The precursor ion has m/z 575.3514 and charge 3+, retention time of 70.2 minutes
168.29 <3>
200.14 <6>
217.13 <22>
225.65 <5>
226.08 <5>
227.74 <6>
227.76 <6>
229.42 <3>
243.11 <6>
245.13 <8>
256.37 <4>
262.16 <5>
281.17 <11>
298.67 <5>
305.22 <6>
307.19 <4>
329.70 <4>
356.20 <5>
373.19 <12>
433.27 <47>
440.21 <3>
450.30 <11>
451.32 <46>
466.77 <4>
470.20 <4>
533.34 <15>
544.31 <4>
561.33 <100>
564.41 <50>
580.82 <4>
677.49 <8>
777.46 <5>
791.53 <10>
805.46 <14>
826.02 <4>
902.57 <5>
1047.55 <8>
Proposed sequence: (tmtpro)-QQPFQNLLK(tmtpro) (99%)
Modified residues: a TMTpro tag on the N-terminus and a TMTpro tag on K9
Molecular formula: C67[13C]14H132N16[15N]4O20
Precursor mass error: +2.7 ppm
Source protein: Regulator of nonsense transcripts 2 (UPF2, Q9HAU5)
Protein positions: 349-357
Order not shown by the fragments: P3-F4
Fragment ions: 217.13 is internal PF-CO; 243.11 is internal QN; 245.13 is internal PF; 305.22 is whole tag; 356.20 is internal QNL; 373.19 is internal QPF; 433.27 is b1; 451.32 is y1; 533.34 is a2; 544.31 is b2-NH3; 561.33 is b2; 564.41 is y2; 677.49 is y3; 777.46 is a4; 791.53 is y4; 805.46 is b4; 902.57 is y5-NH3; 1047.55 is b6

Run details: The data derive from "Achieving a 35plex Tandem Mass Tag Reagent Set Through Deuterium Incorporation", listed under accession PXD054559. The sample is from Homo sapiens. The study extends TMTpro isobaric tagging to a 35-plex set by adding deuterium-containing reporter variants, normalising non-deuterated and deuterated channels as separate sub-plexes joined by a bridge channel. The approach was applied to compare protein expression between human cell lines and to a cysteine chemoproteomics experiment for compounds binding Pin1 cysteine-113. Recorded for this sample: material: cells. enzyme=trypsin. Fragmentation method: HCD.